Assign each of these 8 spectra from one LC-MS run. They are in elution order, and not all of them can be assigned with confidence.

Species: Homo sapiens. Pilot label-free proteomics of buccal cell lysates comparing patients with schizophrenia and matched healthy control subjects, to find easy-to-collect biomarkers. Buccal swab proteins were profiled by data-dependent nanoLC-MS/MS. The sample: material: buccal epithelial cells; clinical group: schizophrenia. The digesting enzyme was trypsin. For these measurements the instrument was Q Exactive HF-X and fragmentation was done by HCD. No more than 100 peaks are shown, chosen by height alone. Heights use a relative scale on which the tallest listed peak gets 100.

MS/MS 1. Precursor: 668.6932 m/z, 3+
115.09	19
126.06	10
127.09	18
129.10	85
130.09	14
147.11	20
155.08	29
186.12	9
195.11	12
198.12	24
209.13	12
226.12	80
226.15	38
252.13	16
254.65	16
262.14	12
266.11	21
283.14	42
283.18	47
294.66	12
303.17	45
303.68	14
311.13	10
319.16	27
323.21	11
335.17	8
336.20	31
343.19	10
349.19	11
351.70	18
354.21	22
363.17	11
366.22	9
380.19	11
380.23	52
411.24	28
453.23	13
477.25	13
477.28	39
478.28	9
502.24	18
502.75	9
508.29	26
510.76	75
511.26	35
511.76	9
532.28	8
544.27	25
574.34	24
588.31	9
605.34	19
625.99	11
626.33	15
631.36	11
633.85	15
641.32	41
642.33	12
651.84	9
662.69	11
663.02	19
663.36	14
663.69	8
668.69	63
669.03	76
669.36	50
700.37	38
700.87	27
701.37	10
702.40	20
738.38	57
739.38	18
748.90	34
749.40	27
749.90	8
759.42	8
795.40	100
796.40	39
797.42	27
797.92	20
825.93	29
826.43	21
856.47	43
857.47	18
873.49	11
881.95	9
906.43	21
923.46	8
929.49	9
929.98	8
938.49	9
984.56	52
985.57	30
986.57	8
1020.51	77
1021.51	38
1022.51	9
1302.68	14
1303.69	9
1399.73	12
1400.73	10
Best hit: no confident match

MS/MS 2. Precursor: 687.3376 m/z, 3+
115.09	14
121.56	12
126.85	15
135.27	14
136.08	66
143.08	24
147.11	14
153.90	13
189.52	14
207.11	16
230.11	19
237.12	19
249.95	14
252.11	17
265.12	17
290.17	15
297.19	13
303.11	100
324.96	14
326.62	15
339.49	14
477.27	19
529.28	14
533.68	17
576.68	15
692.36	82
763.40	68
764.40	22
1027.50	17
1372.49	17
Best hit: AASLGSSQSSRTYAGGTASATK as its M+1 isotope
How sure: tentative, 55%
Not ruled out: AASLGSSQ[Deamidated]SSRTYAGGTASATK [doubtful, 35%]
A deamidated peptide is hard to tell from a heavier isotope of the unmodified one.
Species: Homo sapiens
Identified fragments, taking the likeliest candidate: 115.09 -> a2; 136.08 -> Y immonium; 143.08 -> b2; 147.11 -> y1; 230.11 -> b3; 237.12 -> TY-CO internal; 265.12 -> TY internal; 477.27 -> y5; 692.36 -> y8; 763.40 -> y9; 764.40 -> y9 isotope; 1027.50 -> y11

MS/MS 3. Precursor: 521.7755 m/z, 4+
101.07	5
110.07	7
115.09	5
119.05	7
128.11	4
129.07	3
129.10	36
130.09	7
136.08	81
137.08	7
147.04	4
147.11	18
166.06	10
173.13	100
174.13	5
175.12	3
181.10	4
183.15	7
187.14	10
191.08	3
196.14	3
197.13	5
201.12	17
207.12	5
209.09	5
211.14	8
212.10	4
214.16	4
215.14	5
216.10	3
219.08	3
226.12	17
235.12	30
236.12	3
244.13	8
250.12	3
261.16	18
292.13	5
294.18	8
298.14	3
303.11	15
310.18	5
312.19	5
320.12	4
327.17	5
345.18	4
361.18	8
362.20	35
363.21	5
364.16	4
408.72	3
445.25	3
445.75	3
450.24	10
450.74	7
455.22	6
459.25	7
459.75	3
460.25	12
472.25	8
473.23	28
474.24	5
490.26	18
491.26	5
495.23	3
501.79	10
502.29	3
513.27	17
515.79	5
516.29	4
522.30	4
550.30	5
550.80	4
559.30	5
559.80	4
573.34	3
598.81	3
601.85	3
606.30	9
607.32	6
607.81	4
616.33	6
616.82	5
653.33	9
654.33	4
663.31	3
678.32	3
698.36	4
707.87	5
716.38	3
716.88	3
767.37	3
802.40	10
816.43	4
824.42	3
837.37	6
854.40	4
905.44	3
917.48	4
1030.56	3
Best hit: SLPHENKPLTLSNYQTNK
How sure: confident, 99%
Modifications: none | Calculated monoisotopic mass: 2083.0698 Da | Matched intensity: 68% | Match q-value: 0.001 | Species: Homo sapiens
Identified fragments: 101.07 -> Q immonium; 110.07 -> H immonium; 129.10 -> y1-H2O; 130.09 -> y1-NH3; 136.08 -> Y immonium; 137.08 -> Y immonium isotope; 147.11 -> y1; 173.13 -> a2; 174.13 -> a2 isotope; 183.15 -> LP-CO internal; 187.14 -> LT-CO internal; 197.13 -> LT-H2O internal; 201.12 -> b2; 207.12 -> PH-CO internal; 211.14 -> LP internal; 215.14 -> LT internal; 216.10 -> TN internal; 235.12 -> PH internal; 236.12 -> PH internal isotope; 244.13 -> y2-NH3; 261.16 -> y2; 292.13 -> YQ internal; 294.18 -> PLT-H2O internal; 312.19 -> PLT internal; 327.17 -> y5(2+); 345.18 -> y3-NH3; 362.20 -> y3; 363.21 -> y3 isotope; 364.16 -> PHE internal; 472.25 -> y4-H2O; 473.23 -> y4-NH3; 474.24 -> y4-NH3 isotope; 490.26 -> y4; 491.26 -> y4 isotope; 550.30 -> b10-H2O(2+); 550.80 -> b10-H2O(2+) isotope; 559.30 -> b10(2+); 559.80 -> b10(2+) isotope; 606.30 -> PHENK internal; 653.33 -> y5; 654.33 -> y5 isotope; 678.32 -> b6; 707.87 -> b13-NH3(2+); 716.38 -> b13(2+); 716.88 -> b13(2+) isotope; 767.37 -> y6; 837.37 -> y7-NH3; 854.40 -> y7

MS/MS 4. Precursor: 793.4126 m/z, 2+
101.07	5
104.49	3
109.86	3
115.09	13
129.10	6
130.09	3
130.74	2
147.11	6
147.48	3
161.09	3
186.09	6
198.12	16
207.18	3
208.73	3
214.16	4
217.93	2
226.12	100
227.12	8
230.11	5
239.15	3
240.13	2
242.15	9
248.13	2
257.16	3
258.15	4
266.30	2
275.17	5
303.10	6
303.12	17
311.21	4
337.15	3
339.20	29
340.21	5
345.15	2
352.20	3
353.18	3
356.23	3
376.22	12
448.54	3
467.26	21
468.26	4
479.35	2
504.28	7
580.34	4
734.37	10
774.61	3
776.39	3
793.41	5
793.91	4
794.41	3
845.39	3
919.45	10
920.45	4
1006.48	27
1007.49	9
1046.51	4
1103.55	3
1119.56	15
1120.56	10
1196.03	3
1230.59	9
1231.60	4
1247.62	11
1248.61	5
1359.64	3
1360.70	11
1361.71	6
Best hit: PQIQLSGQTEQTQK
How sure: confident, 99%
Modifications: none | Calculated monoisotopic mass: 1584.8107 Da | Matched intensity: 80% | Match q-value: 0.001 | Species: Homo sapiens
Identified fragments: 101.07 -> Q immonium; 129.10 -> y1-H2O; 130.09 -> y1-NH3; 147.11 -> y1; 186.09 -> GQ internal; 198.12 -> a2; 214.16 -> QI-CO internal; 226.12 -> b2; 227.12 -> b2 isotope; 230.11 -> QT internal; 242.15 -> QI internal; 257.16 -> y2-H2O; 258.15 -> y2-NH3; 275.17 -> y2; 311.21 -> a3; 339.20 -> b3; 340.21 -> b3 isotope; 376.22 -> y3; 467.26 -> b4; 468.26 -> b4 isotope; 504.28 -> y4; 580.34 -> b5; 734.37 -> y6; 793.41 -> parent(2+); 793.91 -> parent(2+) isotope; 794.41 -> parent(2+) 2nd isotope; 845.39 -> y7-NH3; 919.45 -> y8; 920.45 -> y8 isotope; 1006.48 -> y9; 1007.49 -> y9 isotope; 1119.56 -> y10; 1120.56 -> y10 isotope; 1230.59 -> y11-NH3; 1231.60 -> y11-NH3 isotope; 1247.62 -> y11; 1248.61 -> y11 isotope; 1360.70 -> y12; 1361.71 -> y12 isotope

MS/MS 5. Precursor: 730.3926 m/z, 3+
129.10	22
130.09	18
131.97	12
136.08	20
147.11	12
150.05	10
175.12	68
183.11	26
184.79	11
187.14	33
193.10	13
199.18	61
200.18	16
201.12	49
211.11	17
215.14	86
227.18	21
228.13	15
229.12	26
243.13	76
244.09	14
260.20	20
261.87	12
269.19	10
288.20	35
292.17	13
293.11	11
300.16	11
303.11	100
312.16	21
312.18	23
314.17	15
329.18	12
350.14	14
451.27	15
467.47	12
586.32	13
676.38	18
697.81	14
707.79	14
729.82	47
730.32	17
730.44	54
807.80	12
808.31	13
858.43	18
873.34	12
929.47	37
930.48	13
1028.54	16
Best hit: LEAVQYKTQVVAGTNYYIK as its M+1 isotope
How sure: fairly confident, 85%
Modifications: none | Calculated monoisotopic mass: 2187.1576 Da | Matched intensity: 31% | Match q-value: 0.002 | Species: Homo sapiens
Identified fragments: 129.10 -> y1-H2O; 130.09 -> y1-NH3; 136.08 -> Y immonium; 147.11 -> y1; 215.14 -> a2; 228.13 -> VAG internal; 243.13 -> b2; 260.20 -> y2; 300.16 -> EAV internal; 314.17 -> b3; 329.18 -> TQV internal; 586.32 -> y4; 858.43 -> y7; 929.47 -> y8; 1028.54 -> y9

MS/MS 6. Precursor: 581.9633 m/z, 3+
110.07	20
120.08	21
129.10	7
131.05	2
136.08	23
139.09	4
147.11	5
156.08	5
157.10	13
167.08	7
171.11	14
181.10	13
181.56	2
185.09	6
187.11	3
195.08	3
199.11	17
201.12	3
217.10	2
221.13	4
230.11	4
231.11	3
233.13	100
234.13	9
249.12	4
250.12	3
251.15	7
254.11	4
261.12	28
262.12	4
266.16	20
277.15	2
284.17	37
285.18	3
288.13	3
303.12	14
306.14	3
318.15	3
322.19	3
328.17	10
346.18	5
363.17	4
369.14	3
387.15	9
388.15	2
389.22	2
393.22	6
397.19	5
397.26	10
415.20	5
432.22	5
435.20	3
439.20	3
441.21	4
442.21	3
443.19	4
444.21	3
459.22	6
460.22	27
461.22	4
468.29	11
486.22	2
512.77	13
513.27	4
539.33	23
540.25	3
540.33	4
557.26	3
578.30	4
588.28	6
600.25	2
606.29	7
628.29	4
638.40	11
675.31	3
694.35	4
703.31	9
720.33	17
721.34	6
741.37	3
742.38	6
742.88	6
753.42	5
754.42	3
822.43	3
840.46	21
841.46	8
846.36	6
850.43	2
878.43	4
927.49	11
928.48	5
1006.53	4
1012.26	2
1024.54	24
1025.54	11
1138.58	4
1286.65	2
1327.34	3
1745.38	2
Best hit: PYPTFNPSSDVAALHK
How sure: confident, 99%
Modifications: none | Calculated monoisotopic mass: 1742.8628 Da | Matched intensity: 83% | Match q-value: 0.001 | Species: Homo sapiens
Identified fragments: 110.07 -> H immonium; 120.08 -> F immonium; 129.10 -> y1-H2O; 136.08 -> Y immonium; 147.11 -> y1; 157.10 -> PS-CO internal; 167.08 -> PS-H2O internal; 171.11 -> VA internal; 181.10 -> PT-H2O internal; 185.09 -> PS internal; 199.11 -> PT internal; 221.13 -> TF-CO internal; 231.11 -> TF-H2O internal; 233.13 -> a2; 234.13 -> a2 isotope; 249.12 -> TF internal; 251.15 -> LH internal; 261.12 -> b2; 262.12 -> FN internal; 266.16 -> y2-H2O; 284.17 -> y2; 285.18 -> y2 isotope; 322.19 -> ALH internal; 328.17 -> PTF-H2O internal; 346.18 -> PTF internal; 363.17 -> TFN internal; 387.15 -> PSSD internal; 388.15 -> PSSD internal isotope; 393.22 -> AALH internal; 397.26 -> y3; 441.21 -> b4-H2O; 459.22 -> b4; 460.22 -> PTFN internal; 461.22 -> PTFN internal isotope; 468.29 -> y4; 486.22 -> PSSDV internal; 512.77 -> y10(2+); 513.27 -> y10(2+) isotope; 539.33 -> y5; 540.33 -> y5 isotope; 557.26 -> PSSDVA internal; 578.30 -> a5; 588.28 -> b5-H2O; 606.29 -> b5; 638.40 -> y6; 703.31 -> b6-NH3; 720.33 -> b6; 721.34 -> b6 isotope; 742.38 -> y14(2+); 742.88 -> y14(2+) isotope; 753.42 -> y7; 754.42 -> y7 isotope; 840.46 -> y8; 841.46 -> y8 isotope; 927.49 -> y9; 1006.53 -> y10-H2O; 1024.54 -> y10; 1025.54 -> y10 isotope; 1138.58 -> y11

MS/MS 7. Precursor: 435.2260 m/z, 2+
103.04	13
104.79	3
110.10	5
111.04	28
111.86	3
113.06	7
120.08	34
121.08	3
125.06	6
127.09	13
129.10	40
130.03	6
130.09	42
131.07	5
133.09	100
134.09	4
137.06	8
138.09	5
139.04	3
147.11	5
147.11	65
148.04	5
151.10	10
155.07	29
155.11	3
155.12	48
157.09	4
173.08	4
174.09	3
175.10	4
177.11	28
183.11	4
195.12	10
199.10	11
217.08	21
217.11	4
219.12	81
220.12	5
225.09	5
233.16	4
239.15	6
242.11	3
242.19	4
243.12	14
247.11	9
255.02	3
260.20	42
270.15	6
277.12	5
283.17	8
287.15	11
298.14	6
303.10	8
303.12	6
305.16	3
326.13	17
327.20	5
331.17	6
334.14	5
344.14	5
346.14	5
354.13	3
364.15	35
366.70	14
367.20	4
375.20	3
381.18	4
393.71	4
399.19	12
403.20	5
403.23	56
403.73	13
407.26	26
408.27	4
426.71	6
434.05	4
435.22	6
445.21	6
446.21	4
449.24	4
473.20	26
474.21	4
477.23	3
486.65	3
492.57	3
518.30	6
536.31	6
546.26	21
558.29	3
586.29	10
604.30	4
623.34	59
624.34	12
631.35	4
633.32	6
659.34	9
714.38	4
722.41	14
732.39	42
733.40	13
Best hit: M[Oxidation]VSEFLK
How sure: confident, 99%
Modifications: oxidation on M1 | Calculated monoisotopic mass: 868.4364 Da | Matched intensity: 47% | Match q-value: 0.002 | Species: Homo sapiens
Identified fragments: 120.08 -> F immonium; 121.08 -> F immonium isotope; 129.10 -> y1-H2O; 130.09 -> y1-NH3; 147.11 -> y1; 183.11 -> b2-CH4SO; 219.12 -> a2; 220.12 -> a2 isotope; 242.19 -> y2-H2O; 247.11 -> b2; 260.20 -> y2; 270.15 -> b3-CH4SO; 334.14 -> b3; 346.14 -> SEF-H2O internal; 364.15 -> SEF internal; 399.19 -> b4-CH4SO; 403.23 -> parent-CH4SO(2+); 403.73 -> parent-CH4SO(2+) isotope; 407.26 -> y3; 408.27 -> y3 isotope; 426.71 -> parent-NH3(2+); 477.23 -> SEFL internal; 518.30 -> y4-H2O; 536.31 -> y4; 546.26 -> b5-CH4SO; 623.34 -> y5; 624.34 -> y5 isotope; 659.34 -> b6-CH4SO; 722.41 -> y6

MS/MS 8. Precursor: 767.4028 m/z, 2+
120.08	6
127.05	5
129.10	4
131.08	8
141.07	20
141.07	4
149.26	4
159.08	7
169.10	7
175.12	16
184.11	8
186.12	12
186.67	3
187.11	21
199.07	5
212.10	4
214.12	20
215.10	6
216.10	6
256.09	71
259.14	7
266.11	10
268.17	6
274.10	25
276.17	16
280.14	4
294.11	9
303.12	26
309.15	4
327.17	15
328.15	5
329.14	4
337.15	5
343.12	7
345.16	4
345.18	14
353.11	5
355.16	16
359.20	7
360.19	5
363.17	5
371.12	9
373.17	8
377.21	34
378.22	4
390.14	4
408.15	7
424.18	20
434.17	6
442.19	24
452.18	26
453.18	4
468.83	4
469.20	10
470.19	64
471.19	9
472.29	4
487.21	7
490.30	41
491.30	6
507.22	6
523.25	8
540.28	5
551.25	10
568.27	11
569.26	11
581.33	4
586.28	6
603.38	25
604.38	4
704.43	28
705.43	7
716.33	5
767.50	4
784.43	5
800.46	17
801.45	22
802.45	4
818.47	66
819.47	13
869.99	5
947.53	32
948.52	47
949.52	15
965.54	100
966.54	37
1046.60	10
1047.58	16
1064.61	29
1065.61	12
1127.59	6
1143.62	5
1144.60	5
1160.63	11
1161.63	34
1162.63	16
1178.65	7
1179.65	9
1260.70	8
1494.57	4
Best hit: GTDVN[Ammonia-loss]VFNTILTTR
How sure: tentative, 60%
Not ruled out: GTDVNVFN[Ammonia-loss]TILTTR [doubtful, 5%]
Too few site-determining ions to place the modification firmly.
Identified fragments, taking the likeliest candidate: 120.08 -> F immonium; 131.08 -> a2; 141.07 -> b2-H2O; 159.08 -> b2; 175.12 -> y1; 187.11 -> DV-CO internal; 215.10 -> DV internal; 216.10 -> NT internal; 256.09 -> b3-H2O; 259.14 -> y2-NH3; 274.10 -> b3; 276.17 -> y2; 345.16 -> FNT-H2O internal; 345.18 -> a4; 355.16 -> b4-H2O; 359.20 -> y3-H2O; 360.19 -> y3-NH3; 363.17 -> FNT internal; 373.17 -> b4; 377.21 -> y3; 378.22 -> y3 isotope; 442.19 -> a5; 452.18 -> b5-H2O; 453.18 -> b5-H2O isotope; 470.19 -> b5; 471.19 -> b5 isotope; 472.29 -> y4-H2O; 490.30 -> y4; 491.30 -> y4 isotope; 551.25 -> b6-H2O; 569.26 -> b6; 603.38 -> y5; 604.38 -> y5 isotope; 704.43 -> y6; 705.43 -> y6 isotope; 716.33 -> b7; 800.46 -> y7-H2O; 801.45 -> y7-NH3; 802.45 -> y7-NH3 isotope; 818.47 -> y7; 819.47 -> y7 isotope; 947.53 -> y8-H2O; 948.52 -> y8-NH3; 949.52 -> y8-NH3 isotope; 965.54 -> y8; 966.54 -> y8 isotope; 1046.60 -> y9-H2O; 1047.58 -> y9-NH3; 1064.61 -> y9; 1065.61 -> y9 isotope; 1143.62 -> y10-H2O; 1144.60 -> y10-NH3; 1161.63 -> y10; 1162.63 -> y10 isotope; 1260.70 -> y11